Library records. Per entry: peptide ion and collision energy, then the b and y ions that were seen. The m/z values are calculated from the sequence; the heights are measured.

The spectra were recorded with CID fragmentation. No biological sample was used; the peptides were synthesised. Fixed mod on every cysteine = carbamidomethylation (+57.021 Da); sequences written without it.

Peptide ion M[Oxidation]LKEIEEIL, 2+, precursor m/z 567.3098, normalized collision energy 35
245.186 4 y2
261.127 1 b2
316.178 1 b5^2
374.229 1 y3
380.699 1 b6^2
389.222 1 b3
437.250 1 y7^2
445.220 20 b7^2
493.792 2 y8^2
501.762 100 b8^2
503.271 3 y4
518.264 1 b4
616.355 1 y5
631.348 2 b5
745.398 1 y6
760.391 3 b6
873.493 2 y7
889.434 41 b7
986.577 1 y8
1002.518 7 b8

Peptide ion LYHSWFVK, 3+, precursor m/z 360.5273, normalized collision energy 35
123.594 1 y2^2
147.113 2 y1
197.128 1 y3^2
207.610 1 b3^2
246.181 3 y2
251.126 1 b4^2
277.155 1 b2
290.168 1 y4^2
333.684 4 y5^2
344.166 7 b5^2
393.250 11 y3
402.214 9 y6^2
414.214 3 b3
417.700 1 b6^2
467.235 1 b7^2
483.745 100 y7^2
501.246 1 b4
579.329 1 y4
666.361 5 y5
687.325 1 b5
803.420 1 y6
834.393 1 b6

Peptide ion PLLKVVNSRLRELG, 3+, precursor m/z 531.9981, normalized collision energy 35
189.123 2 y2
211.144 15 b2
276.199 1 b5^2
294.179 1 y5^2
318.166 1 y3
324.228 5 b3
372.230 3 y6^2
415.746 5 y7^2
426.271 3 b8^2
452.323 8 b4
474.267 9 y4
504.322 42 b9^2
551.392 3 b5
571.836 39 y10^2
587.351 2 y5
635.883 70 y11^2
650.460 4 b6
692.425 100 y12^2
703.436 7 b12^2
743.452 1 y6
748.967 29 y13^2
764.503 1 b7
830.484 2 y7
851.535 2 b8
944.527 1 y8
1043.596 1 y9
1120.720 1 b10

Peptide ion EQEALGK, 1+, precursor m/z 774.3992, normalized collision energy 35
317.218 14 y3
387.151 49 b3
388.255 10 y4
458.188 100 b4
517.298 2 y5
571.272 83 b5
628.294 49 b6
645.357 16 y6

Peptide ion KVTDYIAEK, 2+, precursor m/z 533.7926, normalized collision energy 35
222.626 1 b4^2
228.171 6 b2
276.155 3 y2
304.158 1 b5^2
312.174 2 y5^2
329.218 2 b3
347.193 11 y3
360.700 1 b6^2
396.219 1 b7^2
420.211 1 y7^2
444.245 26 b4
460.277 5 y4
460.740 5 b8^2
469.745 1 y8^2
607.309 2 b5
623.340 45 y5
720.393 6 b6
738.367 11 y6
791.430 7 b7
839.415 100 y7
920.472 15 b8
938.483 64 y8

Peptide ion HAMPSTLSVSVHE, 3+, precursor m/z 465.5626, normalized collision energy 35
143.063 1 y2^2
148.060 3 y1
209.103 2 b2
219.102 1 b4^2
236.114 1 y4^2
285.119 27 y2
313.142 3 b6^2
329.164 20 y6^2
340.144 3 b3
369.684 49 b7^2
384.188 34 y3
385.706 26 y7^2
413.200 87 b8^2
436.230 8 y8^2
437.197 5 b4
471.220 51 y4
506.250 75 b10^2
524.229 6 b5
555.784 2 b11^2
570.288 51 y5
593.792 1 y11^2
624.314 53 b12^2
625.276 58 b6
629.311 1 y12^2
657.320 100 y6
738.360 18 b7
770.404 5 y7
825.392 6 b8
871.452 1 y8
924.461 1 b9
1055.537 1 y10
1110.561 1 b11

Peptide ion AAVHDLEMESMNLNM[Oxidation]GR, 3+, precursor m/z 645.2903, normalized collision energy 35
232.140 7 y2
242.150 1 b3
247.622 1 b5^2
303.655 3 y5^2
360.677 4 y6^2
379.176 10 y3
379.209 10 b4
426.197 7 y7^2
434.205 3 b8^2
469.713 12 y8^2
493.219 66 y4
494.236 18 b5
498.726 12 b9^2
534.234 7 y9^2
542.242 23 b10^2
599.754 9 y10^2
606.303 26 y5
607.320 18 b6
607.763 18 b11^2
664.784 14 b12^2
720.346 54 y6
721.326 100 b13^2
736.362 12 b7
778.331 10 y13^2
778.348 10 b14^2
846.861 1 y14^2
851.386 17 y7
851.865 17 b15^2
867.403 10 b8
880.376 5 b16^2
931.913 1 y16^2
938.418 9 y8
996.445 15 b9
1067.461 3 y9
1083.478 12 b10
1198.501 1 y10
1214.518 3 b11
1328.561 2 b12
1441.645 1 b13

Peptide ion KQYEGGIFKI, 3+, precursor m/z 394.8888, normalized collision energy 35
129.084 6 b2^2
132.102 7 y1
204.136 5 y3^2
257.161 1 b2
260.678 18 y4^2
275.137 7 b4^2
289.189 12 y5^2
303.648 4 b5^2
317.700 13 y6^2
332.158 12 b6^2
382.221 3 y7^2
388.701 5 b7^2
407.265 100 y3
420.224 3 b3
463.753 5 y8^2
520.349 12 y4
526.282 22 b9^2
549.267 11 b4
577.371 7 y5
606.288 10 b5
634.392 8 y6
663.310 30 b6
763.435 1 y7
776.394 2 b7
923.462 2 b8

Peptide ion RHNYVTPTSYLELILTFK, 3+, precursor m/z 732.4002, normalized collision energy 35
198.118 1 y3^2
286.140 3 b4^2
294.167 9 b2
294.181 9 y2
311.202 1 y5^2
335.675 3 b5^2
386.198 10 b6^2
395.229 40 y3
408.210 3 b3
432.265 2 y7^2
434.725 4 b7^2
485.249 13 b8^2
508.313 41 y4
528.765 8 b9^2
570.339 8 y9^2
571.274 5 b4
610.296 17 b10^2
621.397 30 y5
664.379 3 y11^2
666.838 43 b11^2
670.342 19 b5
712.905 65 y12^2
763.429 16 y13^2
771.390 43 b6
787.902 64 b13^2
844.444 92 b14^2
863.524 55 y7
868.442 3 b7
894.495 6 y15^2
900.986 100 b15^2
951.510 25 b16^2
951.517 25 y16^2
969.490 5 b8
976.608 31 y8
1020.046 2 y17^2
1025.044 8 b17^2
1056.522 6 b9
1139.671 9 y9
1219.585 10 b10
1226.703 8 y10
1327.751 2 y11
1332.670 1 b11
1424.804 8 y12
1525.851 1 y13
1624.920 1 y14

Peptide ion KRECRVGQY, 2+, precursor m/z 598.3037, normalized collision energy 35
182.081 8 y1
285.203 4 b2
310.140 12 y2
367.161 1 y3
414.246 1 b3
415.227 1 b6^2
456.206 3 y7^2
466.230 2 y4
507.767 74 b8^2
534.256 9 y8^2
574.277 1 b4
622.331 1 y5
730.378 2 b5
782.361 1 y6
829.446 1 b6
886.468 100 b7
911.404 1 y7
1014.526 20 b8
1067.505 1 y8

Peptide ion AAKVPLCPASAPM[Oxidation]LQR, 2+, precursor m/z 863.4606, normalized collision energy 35
271.176 5 b3
303.178 1 y2
370.245 42 b4
416.262 2 y3
419.236 1 b8^2
445.232 1 y8^2
467.298 1 b5
498.271 1 b10^2
533.789 2 b11^2
563.297 2 y4
573.773 3 y10^2
580.382 4 b6
582.316 2 b12^2
660.350 12 y5
678.842 21 y12^2
712.375 2 b14^2
728.376 24 y13^2
731.387 9 y6
740.412 14 b7
776.405 1 b15^2
792.423 15 y14^2
818.419 10 y7
837.465 10 b8
889.456 6 y8
908.502 2 b9
986.509 33 y9
995.534 3 b10
1066.571 7 b11
1146.539 8 y10
1163.624 1 b12
1259.624 2 y11
1310.660 1 b13
1356.676 100 y12
1423.744 1 b14
1455.745 5 y13
1551.802 1 b15

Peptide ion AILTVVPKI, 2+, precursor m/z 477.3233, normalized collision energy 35
185.128 39 b2
260.197 4 y2
278.197 1 y5^2
298.213 27 b3
328.721 1 y6^2
357.250 67 y3
385.263 52 y7^2
399.260 33 b4
411.776 18 b8^2
456.318 77 y4
498.329 29 b5
555.386 40 y5
597.397 40 b6
656.434 67 y6
694.450 4 b7
769.518 100 y7
822.545 14 b8
882.602 1 y8

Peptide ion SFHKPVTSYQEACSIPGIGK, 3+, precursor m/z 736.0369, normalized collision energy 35
235.108 1 b2
236.150 1 y5^2
299.161 1 b5^2
317.218 1 y3
336.208 1 y7^2
372.167 3 b3
374.240 2 y4
399.219 2 b7^2
416.223 2 y8^2
451.742 1 y9^2
471.293 68 y5
500.262 4 b4
516.263 2 y10^2
524.267 4 b9^2
580.292 7 y11^2
584.377 9 y6
588.296 16 b10^2
652.817 30 b11^2
661.824 5 y12^2
671.409 17 y7
688.336 37 b12^2
696.383 6 b6
705.340 8 y13^2
755.864 1 y14^2
768.351 18 b13^2
797.430 4 b7
805.398 2 y15^2
811.867 15 b14^2
831.439 22 y8
853.925 9 y16^2
868.409 100 b15^2
884.462 6 b8
902.476 21 y9
916.935 8 b16^2
917.972 6 y17^2
945.446 3 b17^2
986.501 4 y18^2
1001.988 62 b18^2
1030.499 6 b19^2
1031.519 16 y10
1047.526 4 b9
1159.578 3 y11
1175.584 3 b10
1304.627 1 b11
1322.641 1 y12
1375.664 1 b12
1409.673 1 y13
1622.727 1 b14
1735.811 1 b15

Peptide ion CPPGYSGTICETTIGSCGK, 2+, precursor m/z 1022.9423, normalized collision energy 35
355.143 2 b3
364.165 1 y3
412.165 3 b4
451.197 3 y4
476.724 1 y9^2
508.218 29 y5
575.228 4 b5
613.281 1 y11^2
621.302 6 y6
662.260 4 b6
692.316 1 y13^2
719.282 3 b7
722.350 9 y7
735.832 2 y14^2
817.363 2 y15^2
820.329 8 b8
823.398 13 y8
845.874 3 y16^2
894.401 100 y17^2
933.413 15 b9
942.927 25 y18^2
952.440 10 y9
1093.444 2 b10
1112.471 31 y10
1222.487 8 b11
1225.555 10 y11
1323.534 2 b12
1326.603 7 y12
1383.624 18 y13
1424.582 3 b13
1470.656 25 y14
1537.666 13 b14
1594.688 1 b15
1633.720 4 y15
1681.720 1 b16
1690.741 4 y16
1787.794 23 y17
1841.750 1 b17
1898.772 1 b18